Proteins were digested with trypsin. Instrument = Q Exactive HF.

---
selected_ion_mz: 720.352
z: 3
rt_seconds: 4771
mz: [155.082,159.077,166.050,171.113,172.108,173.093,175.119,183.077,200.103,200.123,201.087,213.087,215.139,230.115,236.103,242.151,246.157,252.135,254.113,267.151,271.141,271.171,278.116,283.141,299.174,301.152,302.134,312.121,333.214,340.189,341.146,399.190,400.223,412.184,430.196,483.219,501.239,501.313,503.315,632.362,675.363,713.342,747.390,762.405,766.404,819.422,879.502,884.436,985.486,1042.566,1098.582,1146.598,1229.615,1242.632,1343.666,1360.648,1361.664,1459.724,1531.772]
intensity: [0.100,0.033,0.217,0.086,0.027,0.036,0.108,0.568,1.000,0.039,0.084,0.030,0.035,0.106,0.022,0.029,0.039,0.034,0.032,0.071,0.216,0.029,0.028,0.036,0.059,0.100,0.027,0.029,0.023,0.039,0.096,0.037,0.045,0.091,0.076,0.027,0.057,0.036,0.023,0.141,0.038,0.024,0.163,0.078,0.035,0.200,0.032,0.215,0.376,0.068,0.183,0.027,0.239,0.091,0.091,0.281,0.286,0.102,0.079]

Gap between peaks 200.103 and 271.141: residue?
That is a gap of 71.038, so it matches alanine (A) (residue mass 71.037).

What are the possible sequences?
AQAETGAAVMMITHDMGVVAR - confident

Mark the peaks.
159.077 -> internal-TG | 171.113 -> internal-AV | 172.108 -> a2 | 173.093 -> internal-AE-CO | 175.119 -> y1 | 183.077 -> b2-NH3 | 200.103 -> b2 | 201.087 -> internal-AE | 215.139 -> internal-IT | 230.115 -> internal-TGA | 242.151 -> internal-AAV | 246.157 -> y2 | 254.113 -> b3-NH3 | 271.141 -> b3 | 299.174 -> internal-GAAV | 301.152 -> internal-TGAA | 302.134 -> internal-AET | 430.196 -> internal-QAET | 483.219 -> b5-H2O | 501.239 -> b5 | 501.313 -> y5 | 632.362 -> y6 | 747.390 -> y7 | 884.436 -> y8 | 985.486 -> y9 | 1098.582 -> y10 | 1229.615 -> y11 | 1360.648 -> y12 | 1459.724 -> y13

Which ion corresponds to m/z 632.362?
m/z 632.362, ion y6, the last 6 residues (MGVVAR), charge 1+.

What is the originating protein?
ABC transporter ATP-binding protein (NMQ05_07825, A0ACD4BAC0, Microbacterium maritypicum), residues 199 to 219 (other genes whose proteins hold it: 2).

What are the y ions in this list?
y1, y2, y5, y6, y7, y8, y9, y10, y11, y12 and y13.